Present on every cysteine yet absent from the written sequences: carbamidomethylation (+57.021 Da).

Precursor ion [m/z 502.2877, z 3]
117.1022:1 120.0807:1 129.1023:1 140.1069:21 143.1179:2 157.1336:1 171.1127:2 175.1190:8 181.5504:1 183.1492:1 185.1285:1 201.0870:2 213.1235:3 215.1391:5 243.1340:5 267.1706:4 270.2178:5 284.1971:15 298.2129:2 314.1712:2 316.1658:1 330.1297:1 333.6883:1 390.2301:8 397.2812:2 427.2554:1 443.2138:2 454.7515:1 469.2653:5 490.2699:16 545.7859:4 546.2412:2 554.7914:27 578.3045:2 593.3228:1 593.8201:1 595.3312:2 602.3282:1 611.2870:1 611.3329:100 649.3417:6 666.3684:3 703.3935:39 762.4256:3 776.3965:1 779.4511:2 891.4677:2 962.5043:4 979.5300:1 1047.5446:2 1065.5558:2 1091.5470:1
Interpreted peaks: y10(2+) = 611.33, y11(2+) = 703.39, y9(2+) = 554.79, y8(2+) = 490.27, b2 = 284.20, y6(2+) = 390.23, y1 = 175.12, y5-NH3 = 649.34, internal K(prop)L-CO = 270.22, internal LE = 243.13, internal LE-CO = 215.14, y11(3+) = 469.27, y9-H2O(2+) = 545.79, b2-NH3 = 267.17, y8-NH3 = 962.50, y6-NH3 = 762.43, y5 = 666.37, y4-NH3 = 578.30, internal LEA = 314.17, internal EA = 201.09, internal LEAE = 443.21, internal K(prop)L = 298.21, b3 = 397.28, y4 = 595.33, y7-NH3 = 891.47, y6 = 779.45, y9-NH3 = 1091.55, internal K(prop)LE = 427.26, y10-H2O(2+) = 602.33, y8 = 979.53, internal EAE = 330.13, y7(2+) = 454.75, internal IA-CO = 157.13, internal IA = 185.13, y5(2+) = 333.69
Sequences that fit:
- VK(prop)LEAEIATYRR (strong)
Chemical formula: C67H113N19O20; Precursor error: +0.2 ppm; Intensity explained: 86%; Bonds covered: 9 of 11; Neutral mass: 1503.841 Da; Order taken from the database: T9-R11

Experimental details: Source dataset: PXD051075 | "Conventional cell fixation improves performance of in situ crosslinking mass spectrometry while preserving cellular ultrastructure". The study's record names Escherichia coli and Homo sapiens. Conditions of this sample: strain: A549; material: cells; treatment: no fixation; dose: 1 mM labeling reagent; time: 30 min labeling; medium: Ham's F-12K with 10% FBS. Enzyme: trypsin. Fragment spectra were generated by HCD and measured on Orbitrap Eclipse.